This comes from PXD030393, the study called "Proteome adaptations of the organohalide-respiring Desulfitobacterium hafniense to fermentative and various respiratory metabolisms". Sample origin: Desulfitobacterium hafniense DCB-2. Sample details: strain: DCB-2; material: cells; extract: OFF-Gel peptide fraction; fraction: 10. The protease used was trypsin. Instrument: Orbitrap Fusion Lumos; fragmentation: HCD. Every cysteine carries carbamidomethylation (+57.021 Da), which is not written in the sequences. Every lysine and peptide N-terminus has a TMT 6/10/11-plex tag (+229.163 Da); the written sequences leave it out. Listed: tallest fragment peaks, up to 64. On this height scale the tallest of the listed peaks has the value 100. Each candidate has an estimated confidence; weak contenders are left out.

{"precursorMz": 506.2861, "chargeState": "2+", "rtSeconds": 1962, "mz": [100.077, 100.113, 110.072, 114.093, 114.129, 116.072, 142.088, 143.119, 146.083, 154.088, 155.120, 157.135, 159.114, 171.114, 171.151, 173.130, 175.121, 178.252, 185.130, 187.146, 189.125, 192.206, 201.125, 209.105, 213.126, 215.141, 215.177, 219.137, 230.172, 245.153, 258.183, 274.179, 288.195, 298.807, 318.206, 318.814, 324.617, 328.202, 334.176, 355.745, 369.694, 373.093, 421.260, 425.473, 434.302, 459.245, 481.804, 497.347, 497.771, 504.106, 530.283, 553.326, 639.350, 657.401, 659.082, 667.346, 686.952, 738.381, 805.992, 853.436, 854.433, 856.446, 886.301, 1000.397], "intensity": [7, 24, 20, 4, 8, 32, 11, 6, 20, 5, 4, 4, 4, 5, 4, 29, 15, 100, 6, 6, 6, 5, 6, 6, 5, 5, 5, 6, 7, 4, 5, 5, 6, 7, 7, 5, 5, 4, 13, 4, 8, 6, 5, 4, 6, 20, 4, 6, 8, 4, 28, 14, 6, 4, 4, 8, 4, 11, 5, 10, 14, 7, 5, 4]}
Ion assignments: 175.121 y(1); 553.326 y(5); 459.245 b(2); 530.283 b(3); 667.346 b(4); 334.176 b(4)^2; 738.381 b(5); 369.694 b(5)^2; 328.202 y(3)-NH3; 639.350 a(4); 497.771 p-NH3^2; 110.072 imm. H; 230.172 tag ion
Best candidate: NDAHAVR
Confidence in the match: very likely, 85%
Could also be: another sequence or form [long shot, 15%]
Elemental formula: C39[13C]4H71N14[15N]O13 | Calculated mass: 1010.5460 Da | Share of listed intensity explained: 26% | Bonds covered: 5 of 6 | Protein match: Ribonuclease M5 (rnmV, B8FY37) | Protein positions: 15-21 | Taxon: Desulfitobacterium hafniense | Measured neutral mass: 1010.558 Da | Order taken from the database: N1-D2